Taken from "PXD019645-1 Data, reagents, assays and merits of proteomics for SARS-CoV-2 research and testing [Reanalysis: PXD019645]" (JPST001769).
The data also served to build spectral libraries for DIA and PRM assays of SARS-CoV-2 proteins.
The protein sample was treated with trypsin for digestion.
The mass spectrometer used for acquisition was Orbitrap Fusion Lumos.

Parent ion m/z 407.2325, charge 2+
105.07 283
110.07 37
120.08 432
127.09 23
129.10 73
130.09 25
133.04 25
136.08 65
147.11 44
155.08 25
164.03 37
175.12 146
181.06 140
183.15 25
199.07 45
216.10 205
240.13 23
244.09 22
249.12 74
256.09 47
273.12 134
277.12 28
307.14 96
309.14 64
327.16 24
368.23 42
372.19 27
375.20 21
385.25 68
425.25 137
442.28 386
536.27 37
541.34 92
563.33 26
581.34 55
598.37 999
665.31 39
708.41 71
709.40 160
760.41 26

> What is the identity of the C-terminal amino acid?
Arginine, symbol R.

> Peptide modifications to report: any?
No, nothing to report.

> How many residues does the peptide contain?
It has 8 residues.

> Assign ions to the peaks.
598.37 = y6 | 442.28 = y4 | 216.10 = b2 | 709.40 = y7-NH3 | 175.12 = y1 | 425.25 = y4-NH3 | 273.12 = b3 | 541.34 = y5 | 385.25 = y3 | 581.34 = y6-NH3 | 256.09 = b3-NH3 | 199.07 = b2-NH3 | 368.23 = y3-NH3 | 155.08 = int. GP | 127.09 = int. GP-CO

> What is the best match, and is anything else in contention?
1. SQGVGPIR [99%]